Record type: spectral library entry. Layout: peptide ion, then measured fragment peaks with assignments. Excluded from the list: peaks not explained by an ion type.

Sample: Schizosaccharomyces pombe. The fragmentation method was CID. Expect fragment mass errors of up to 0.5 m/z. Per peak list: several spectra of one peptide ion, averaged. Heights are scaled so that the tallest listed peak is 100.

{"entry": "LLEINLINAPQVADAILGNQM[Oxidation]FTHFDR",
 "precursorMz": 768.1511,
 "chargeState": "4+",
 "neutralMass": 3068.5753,
 "peaks": [[606.40,15,"y9(2+)"],[634.70,100,"y10(2+)"],[679.30,7,"b6-NH3"],[692.80,63,"y18(3+)"],[695.60,10,"b13(2+)"],[696.20,20,"b6"],[748.00,15,"y12(2+)"],[754.30,15,"y20(3+)"],[788.50,12,"b15(2+)"],[792.20,31,"y21(3+)"],[809.50,9,"b7"],[841.10,35,"y14(2+)"],[845.20,19,"b16(2+)"],[876.60,33,"y15(2+)"],[901.60,34,"b17(2+)"],[906.50,7,"b8-NH3"],[923.50,6,"b8"],[926.20,13,"y16(2+)"],[994.40,14,"b9"],[1038.80,43,"y18(2+)"],[1074.10,5,"y19(2+)"],[1131.40,28,"y20(2+)"]]}
Confidence in the match: high, 99%

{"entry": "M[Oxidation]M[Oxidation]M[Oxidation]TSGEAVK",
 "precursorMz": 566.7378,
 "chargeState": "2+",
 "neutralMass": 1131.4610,
 "peaks": [[246.20,7,"y2"],[295.10,18,"b2"],[317.20,20,"y3"],[493.40,25,"y9(2+)"],[503.10,100,"y5"],[504.30,9,"y5 isotope"],[543.20,8,"b4"],[557.90,72,"prec-H2O(2+)"],[590.40,34,"y6"],[591.30,6,"y6 isotope"],[691.30,77,"y7"],[692.40,18,"y7 isotope"],[816.30,9,"b7"],[838.30,66,"y8"],[839.30,19,"y8 isotope"],[887.30,11,"b8"],[986.40,17,"b9"],[987.30,7,"b9 isotope"]]}
Confidence in the match: high, 99%

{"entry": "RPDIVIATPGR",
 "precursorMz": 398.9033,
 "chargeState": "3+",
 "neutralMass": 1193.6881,
 "peaks": [[291.30,10,"b5(2+)"],[307.90,9,"y6(2+)"],[329.10,8,"y3"],[347.80,17,"b6(2+)"],[352.30,9,"b3-NH3"],[383.40,35,"b7(2+)"],[393.00,100,"prec-H2O(3+)"],[430.30,15,"y4"],[433.80,18,"b8(2+)"],[482.40,27,"b4 or b9(2+)"],[501.40,11,"y5"],[581.40,45,"b5"],[694.50,7,"b6"]]}
Confidence in the match: high, 99%

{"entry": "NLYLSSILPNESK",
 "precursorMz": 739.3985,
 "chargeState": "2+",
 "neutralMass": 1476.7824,
 "peaks": [[504.40,7,"b4"],[574.30,100,"y5"],[591.20,7,"b5"],[617.00,6,"y11-H2O(2+)"],[687.30,91,"y6"],[773.40,22,"b7-H2O"],[791.30,23,"b7"],[800.40,11,"y7"],[887.40,29,"y8"],[904.40,25,"b8"],[974.50,21,"y9"],[984.60,8,"b9-NH3"],[1087.50,12,"y10"]]}
Confidence in the match: high, 99%

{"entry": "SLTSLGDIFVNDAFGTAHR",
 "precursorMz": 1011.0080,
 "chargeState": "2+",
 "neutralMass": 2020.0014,
 "peaks": [[383.30,8,"y3"],[484.30,10,"y4 or b5-H2O"],[541.30,29,"y5 or b6-H2O"],[656.30,12,"b7-H2O"],[674.40,12,"b7 or y12(2+)"],[688.40,25,"y6"],[751.40,11,"y14-H2O(2+)"],[759.40,70,"y7"],[760.40,29,"y7 isotope"],[769.30,16,"b8-H2O"],[787.40,10,"b8"],[817.20,8,"y15(2+)"],[860.70,14,"y16(2+)"],[874.40,20,"y8"],[911.20,20,"y17(2+)"],[916.40,10,"b9-H2O"],[971.50,9,"y9-NH3"],[988.40,71,"y9"],[989.40,32,"y9 isotope"],[1002.10,10,"prec-H2O(2+)"],[1087.40,49,"y10"],[1088.50,21,"y10 isotope"],[1234.50,100,"y11"],[1235.50,53,"y11 isotope"],[1262.50,14,"b12"],[1347.60,45,"y12"],[1348.60,26,"y12 isotope"],[1462.60,15,"y13"],[1519.60,37,"y14"],[1520.60,25,"y14 isotope"],[1846.80,11,"b18"],[1847.90,9,"b18 isotope"]]}
Confidence in the match: high, 99%